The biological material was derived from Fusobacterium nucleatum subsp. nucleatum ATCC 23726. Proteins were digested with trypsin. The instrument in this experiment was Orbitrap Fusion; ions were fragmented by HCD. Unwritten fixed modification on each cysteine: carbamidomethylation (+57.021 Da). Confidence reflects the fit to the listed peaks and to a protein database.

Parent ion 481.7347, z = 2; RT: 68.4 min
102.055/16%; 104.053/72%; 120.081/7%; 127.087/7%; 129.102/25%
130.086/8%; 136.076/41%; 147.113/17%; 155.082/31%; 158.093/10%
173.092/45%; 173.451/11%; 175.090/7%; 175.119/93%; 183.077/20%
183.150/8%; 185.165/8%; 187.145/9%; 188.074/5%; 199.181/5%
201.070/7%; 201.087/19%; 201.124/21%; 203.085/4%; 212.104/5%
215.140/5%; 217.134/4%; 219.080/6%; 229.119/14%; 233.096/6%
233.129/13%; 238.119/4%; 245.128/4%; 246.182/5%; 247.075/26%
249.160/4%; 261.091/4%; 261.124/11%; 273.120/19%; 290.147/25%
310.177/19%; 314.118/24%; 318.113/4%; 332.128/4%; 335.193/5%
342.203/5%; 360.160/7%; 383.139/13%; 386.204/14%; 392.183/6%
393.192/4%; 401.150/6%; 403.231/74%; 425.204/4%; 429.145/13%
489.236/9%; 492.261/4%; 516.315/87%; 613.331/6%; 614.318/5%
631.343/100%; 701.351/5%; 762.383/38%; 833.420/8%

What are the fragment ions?
| m/z | ion |
|---|---|
| 175.119 | y1 +R |
| 290.147 | y2 +D |
| 403.231 | y3 +L |
| 516.315 | y4 +I |
| 631.343 | y5 +D |
| 762.383 | y6 +M |
| 833.420 | y7 +A |
| 201.087 | b2 +EA |
| 332.128 | b3 +M |
| 158.093 | y1-17 |
| 273.120 | y2-17 |
| 386.204 | y3-17 |
| 613.331 | y5-18 |
| 614.318 | y5-17 |
| 183.077 | b2-18 |
| 314.118 | b3-18 |
| 429.145 | b4-18 |
| 102.055 | a1 |
| 173.092 | a2 |
| 175.090 | internal-AM-28 |
| 201.124 | internal-DI-28 |
| 203.085 | internal-AM |
| 219.080 | internal-MD-28 |
| 229.119 | internal-DI |
| 247.075 | internal-MD |
| 318.113 | internal-AMD |
| 342.203 | internal-DIL |
| 360.160 | internal-MDI |
| 104.053 | immonium M |

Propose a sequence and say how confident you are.
1) EAMDILDR: 0.99